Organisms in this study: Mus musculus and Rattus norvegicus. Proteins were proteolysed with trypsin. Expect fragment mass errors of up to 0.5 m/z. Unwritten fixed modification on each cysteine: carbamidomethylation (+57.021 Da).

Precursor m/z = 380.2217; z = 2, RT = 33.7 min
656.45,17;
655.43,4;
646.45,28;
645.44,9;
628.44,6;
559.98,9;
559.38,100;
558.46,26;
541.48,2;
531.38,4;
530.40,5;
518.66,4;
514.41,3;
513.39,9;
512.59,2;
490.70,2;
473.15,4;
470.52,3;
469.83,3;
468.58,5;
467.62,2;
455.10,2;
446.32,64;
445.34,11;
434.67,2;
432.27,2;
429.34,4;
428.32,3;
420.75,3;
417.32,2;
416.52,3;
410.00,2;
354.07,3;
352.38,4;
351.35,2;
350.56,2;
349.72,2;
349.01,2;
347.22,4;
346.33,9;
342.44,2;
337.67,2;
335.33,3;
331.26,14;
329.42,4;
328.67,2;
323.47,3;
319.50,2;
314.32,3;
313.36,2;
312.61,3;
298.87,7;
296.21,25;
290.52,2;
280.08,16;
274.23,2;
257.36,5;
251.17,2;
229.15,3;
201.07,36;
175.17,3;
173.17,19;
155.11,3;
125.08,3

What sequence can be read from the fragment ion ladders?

Neutral precursor mass: 758.429 Da, from m/z 380.2217 at charge 2+.

The y ions, taken from the C-terminus, build up from water plus a proton (19.018):
y1 175.17: +156.15 = R
y3 347.22: +172.05 = a gap (could be A + T, or D + G, in either order)
y4 446.32: +99.10 = V
y5 559.38: +113.06 = L/I
y6 646.45: +87.07 = S
The whole peptide (MH+) lies 112.99 above the last y ion, matching L/I

With a proton (1.007) as the starting point, the b ladder from the N-terminus reads:
b2 201.07: +200.06 = a gap (could be A + E, or L/I + S, or T + V, in either order)
b3 314.32: +113.25 = L/I

Reading, N- to C-terminus: LSLV[gap 172.05]R (unresolved stretches are given as masses). L stands for leucine or isoleucine, which have the same mass.

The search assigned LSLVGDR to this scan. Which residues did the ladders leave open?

172.05: GD, 172.048 by calculation
Calculated mass 758.429 Da; observed 758.429 Da.

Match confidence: almost certain, 99%
Fragment ions:
* 173.17 = a(2)
* 175.17 = y(1)
* 201.07 = b(2)
* 280.08 = y(5)^2
* 296.21 = b(3)-H2O
* 314.32 = b(3)
* 347.22 = y(3)
* 428.32 = y(4)-H2O
* 446.32 = y(4)
* 559.38 = y(5)
* 628.44 = y(6)-H2O
* 646.45 = y(6)